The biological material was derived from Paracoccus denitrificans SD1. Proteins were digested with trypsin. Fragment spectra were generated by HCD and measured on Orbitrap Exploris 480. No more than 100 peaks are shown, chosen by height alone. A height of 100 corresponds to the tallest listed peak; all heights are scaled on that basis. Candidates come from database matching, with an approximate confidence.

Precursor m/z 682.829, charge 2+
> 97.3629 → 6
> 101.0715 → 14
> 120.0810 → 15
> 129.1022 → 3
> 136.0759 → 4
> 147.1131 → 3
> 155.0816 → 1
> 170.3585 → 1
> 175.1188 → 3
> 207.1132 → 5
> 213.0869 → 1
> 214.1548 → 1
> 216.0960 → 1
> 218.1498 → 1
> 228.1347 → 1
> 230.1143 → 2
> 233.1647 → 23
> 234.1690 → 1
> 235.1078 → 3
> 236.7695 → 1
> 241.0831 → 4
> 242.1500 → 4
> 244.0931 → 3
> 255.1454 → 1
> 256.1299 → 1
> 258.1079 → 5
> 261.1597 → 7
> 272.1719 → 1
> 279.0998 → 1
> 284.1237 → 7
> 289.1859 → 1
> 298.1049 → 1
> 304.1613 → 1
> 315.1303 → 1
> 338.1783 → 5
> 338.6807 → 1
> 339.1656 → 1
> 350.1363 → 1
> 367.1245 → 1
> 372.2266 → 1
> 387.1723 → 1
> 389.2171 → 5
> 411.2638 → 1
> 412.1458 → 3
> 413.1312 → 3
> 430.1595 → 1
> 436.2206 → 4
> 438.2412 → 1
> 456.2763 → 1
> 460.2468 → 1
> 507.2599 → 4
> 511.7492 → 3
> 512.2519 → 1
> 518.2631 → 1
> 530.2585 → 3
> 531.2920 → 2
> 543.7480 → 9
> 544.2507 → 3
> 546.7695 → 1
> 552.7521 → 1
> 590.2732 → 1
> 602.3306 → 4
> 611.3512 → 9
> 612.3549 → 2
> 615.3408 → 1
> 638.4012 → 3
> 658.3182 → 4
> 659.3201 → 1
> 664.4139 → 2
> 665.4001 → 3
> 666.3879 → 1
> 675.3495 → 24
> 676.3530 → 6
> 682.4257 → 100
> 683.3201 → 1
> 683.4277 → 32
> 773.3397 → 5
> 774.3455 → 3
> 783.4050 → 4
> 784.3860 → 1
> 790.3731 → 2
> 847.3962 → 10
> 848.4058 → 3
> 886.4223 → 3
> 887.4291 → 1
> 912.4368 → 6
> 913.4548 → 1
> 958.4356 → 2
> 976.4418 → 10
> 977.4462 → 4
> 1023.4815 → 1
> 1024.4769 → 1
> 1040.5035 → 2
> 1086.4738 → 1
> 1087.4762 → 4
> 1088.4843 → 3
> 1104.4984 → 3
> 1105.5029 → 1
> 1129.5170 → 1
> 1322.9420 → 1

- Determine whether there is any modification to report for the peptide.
  Yes. Modification(s): oxidation on M10.

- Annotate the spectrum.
  101.0715 Q immonium; 120.0810 F immonium; 129.1022 y1-H2O; 147.1131 y1; 213.0869 int DP; 214.1548 int LQ-CO; 218.1498 y2; 230.1143 int QE-CO; 233.1647 a2; 234.1690 a2 isotope; 242.1500 int LQ; 258.1079 int QE; 261.1597 b2; 284.1237 int DPA; 289.1859 y3; 315.1303 int QEG; 338.1783 y7 2+; 338.6807 y7 2+ isotope; 372.2266 y4-CH4SO; 387.1723 int PAAM[Oxidation]; 389.2171 b3; 430.1595 int QEGD; 436.2206 y4; 507.2599 y5; 518.2631 b4; 543.7480 y11-H2O 2+; 544.2507 y11-H2O 2+ isotope; 552.7521 y11 2+; 611.3512 y7-CH4SO; 612.3549 y7-CH4SO isotope; 658.3182 y7-NH3; 659.3201 y7-NH3 isotope; 675.3495 y7; 676.3530 y7 isotope; 790.3731 y8; 847.3962 y9; 848.4058 y9 isotope; 912.4368 y10-CH4SO; 958.4356 y10-H2O; 976.4418 y10; 977.4462 y10 isotope; 1040.5035 y11-CH4SO; 1087.4762 y11-NH3; 1088.4843 y11-NH3 isotope; 1104.4984 y11; 1105.5029 y11 isotope

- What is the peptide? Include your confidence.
  FLQEGDPAAM[Oxidation]AAK
Assignment confidence: 99%
Alternative assignments: nothing close

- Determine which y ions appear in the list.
  y1, y2, y3, y4, y5, y7, y8, y9, y10 and y11.

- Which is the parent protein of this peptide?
  Arginine--tRNA ligase (argS, A1B373), residues 542 to 554.

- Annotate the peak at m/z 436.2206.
  m/z 436.2206 is assigned as y4, that is, the last 4 residues (MAAK), charge 1+.

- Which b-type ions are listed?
  b2, b3 and b4.